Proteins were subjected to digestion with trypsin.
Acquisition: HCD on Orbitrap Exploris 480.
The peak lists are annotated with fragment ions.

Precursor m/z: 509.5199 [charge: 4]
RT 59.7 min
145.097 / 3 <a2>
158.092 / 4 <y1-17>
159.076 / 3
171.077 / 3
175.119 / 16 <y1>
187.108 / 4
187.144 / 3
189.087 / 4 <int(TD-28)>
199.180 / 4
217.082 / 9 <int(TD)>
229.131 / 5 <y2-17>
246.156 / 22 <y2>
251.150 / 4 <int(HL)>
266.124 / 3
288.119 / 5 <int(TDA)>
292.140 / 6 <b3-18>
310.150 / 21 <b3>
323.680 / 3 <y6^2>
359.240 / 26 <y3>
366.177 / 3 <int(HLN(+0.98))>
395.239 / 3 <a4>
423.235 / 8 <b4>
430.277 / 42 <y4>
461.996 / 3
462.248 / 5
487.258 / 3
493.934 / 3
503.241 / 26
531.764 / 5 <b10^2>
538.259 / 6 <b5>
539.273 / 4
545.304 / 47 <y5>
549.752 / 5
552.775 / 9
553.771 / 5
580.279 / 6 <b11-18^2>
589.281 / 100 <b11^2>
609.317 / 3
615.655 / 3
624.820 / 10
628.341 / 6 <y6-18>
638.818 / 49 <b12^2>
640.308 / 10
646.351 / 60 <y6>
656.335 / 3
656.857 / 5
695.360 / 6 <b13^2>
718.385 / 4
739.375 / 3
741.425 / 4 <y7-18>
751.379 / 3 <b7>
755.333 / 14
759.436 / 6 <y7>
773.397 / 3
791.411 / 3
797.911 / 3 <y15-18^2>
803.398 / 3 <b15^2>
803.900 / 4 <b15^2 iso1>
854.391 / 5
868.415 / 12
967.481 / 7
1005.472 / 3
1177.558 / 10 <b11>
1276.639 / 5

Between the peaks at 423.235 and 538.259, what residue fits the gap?
That is a gap of 115.024, so it matches asparagine (N) with deamidation (residue mass 115.027).

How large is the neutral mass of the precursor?
2034.050 Da, where the mass equals 4 times (m/z − 1.00728).

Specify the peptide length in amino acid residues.
The peptide is 19 residues long.

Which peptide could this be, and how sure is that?
ATHLN(+0.98)GRPVDDVLTDAIAR
How sure: very strong
Other candidates: none

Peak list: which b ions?
b3, b4, b5, b7, b10, b11, b12, b13 and b15.

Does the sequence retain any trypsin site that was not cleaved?
Missed sites: 0.

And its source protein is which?
Elongation factor Ts (tsf, A1B8E8), residues 111 to 129.

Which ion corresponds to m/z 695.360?
That peak, m/z 695.360, is b13^2: the first 13 residues (ATHLNGRPVDDVL), charge 2+.